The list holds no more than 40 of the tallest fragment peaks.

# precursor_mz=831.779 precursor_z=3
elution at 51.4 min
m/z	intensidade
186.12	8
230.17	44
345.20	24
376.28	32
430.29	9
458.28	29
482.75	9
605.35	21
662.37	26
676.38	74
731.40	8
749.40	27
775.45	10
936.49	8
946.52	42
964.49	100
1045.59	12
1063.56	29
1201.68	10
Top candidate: [TMT6plex]-DIFGSTNVQTGVVGNVGNEK[TMT6plex] 0.99
Mods: a TMT 6/10/11-plex tag on the N-terminus and a TMT 6/10/11-plex tag on K20 | Chemical formula: C102[13C]8H179N27[15N]2O36 | Calculated monoisotopic mass: 2492.3277 Da | Intensity explained: 97% | Bonds covered: 13 of 19 | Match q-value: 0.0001 | Protein match: Keratin 18a, tandem duplicate 2 (krt18a.2, F1R5D5) | Position in protein: 75-94
Assignments: 230.17 (cleaved tag) | 345.20 (b1) | 376.28 (y1) | 430.29 (a2) | 458.28 (b2) | 605.35 (b3) | 662.37 (b4) | 676.38 (y4) | 731.40 (b5-H2O) | 749.40 (b5) | 775.45 (y5) | 936.49 (y17-NH3++) | 946.52 (y7) | 964.49 (b7) | 1045.59 (y8) | 1063.56 (b8) | 1201.68 (y10)

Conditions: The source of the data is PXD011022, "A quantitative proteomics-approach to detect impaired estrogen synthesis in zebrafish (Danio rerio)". Source species: Danio rerio. Zebrafish were exposed for 21 days to the aromatase inhibitor fadrozole at 0, 0.1, 1 and 10 µg/L in a fish short-term reproduction assay to link aromatase inhibition with reproductive effects. Liver and gonad proteomes of each sex were quantified by TMT-6plex, with the dose groups and replicates pooled into one multiplexed run per tissue. Sample conditions: material: liver; time: 21 days exposure. Proteins were subjected to digestion with trypsin. Mass spectrometer: Q Exactive.